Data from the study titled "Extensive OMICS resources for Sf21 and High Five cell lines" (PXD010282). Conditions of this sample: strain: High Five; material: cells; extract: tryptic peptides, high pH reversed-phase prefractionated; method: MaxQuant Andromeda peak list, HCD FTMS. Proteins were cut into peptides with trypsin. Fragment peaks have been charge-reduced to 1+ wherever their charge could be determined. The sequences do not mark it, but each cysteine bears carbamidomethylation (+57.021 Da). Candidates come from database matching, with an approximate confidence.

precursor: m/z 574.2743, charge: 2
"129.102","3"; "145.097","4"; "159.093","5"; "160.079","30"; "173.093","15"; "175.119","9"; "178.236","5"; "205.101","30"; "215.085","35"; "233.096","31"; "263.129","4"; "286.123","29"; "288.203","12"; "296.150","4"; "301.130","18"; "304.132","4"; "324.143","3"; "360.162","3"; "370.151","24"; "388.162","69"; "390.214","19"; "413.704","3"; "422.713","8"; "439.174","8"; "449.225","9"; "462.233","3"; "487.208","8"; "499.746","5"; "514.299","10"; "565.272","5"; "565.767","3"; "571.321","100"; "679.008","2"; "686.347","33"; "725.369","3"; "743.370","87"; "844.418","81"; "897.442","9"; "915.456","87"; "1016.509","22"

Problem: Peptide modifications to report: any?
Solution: Yes. Modification list: deamidation on N6.

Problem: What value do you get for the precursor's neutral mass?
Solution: Using (m/z − 1.00728) × 2, the mass is 1146.534 Da.

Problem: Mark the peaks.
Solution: y1 at 175.119; y2 at 288.203; y4 at 514.299; y5 at 571.321; y6 at 686.347; y7 at 743.370; y8 at 844.418; y8^2+ at 422.713; y9 at 915.456; y10 at 1016.509; b2 at 233.096; b3 at 304.132; y8-H2O^2+ at 413.704; y9-H2O at 897.442; y9-H2O^2+ at 449.225; y10-H2O^2+ at 499.746; b2-H2O at 215.085; b3-H2O at 286.123; a2 at 205.101; prec-H2O^2+ at 565.272; prec-NH3^2+ at 565.767; int TA-CO at 145.097; int TA at 173.093

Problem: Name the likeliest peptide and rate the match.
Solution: MTATGN[Deamidated]GPELR (99%)

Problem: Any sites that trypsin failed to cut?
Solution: It has none.

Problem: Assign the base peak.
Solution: mz=571.321; ion=y5; description=the last 5 residues (GPELR), charge 1+

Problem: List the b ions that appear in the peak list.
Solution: b2 and b3.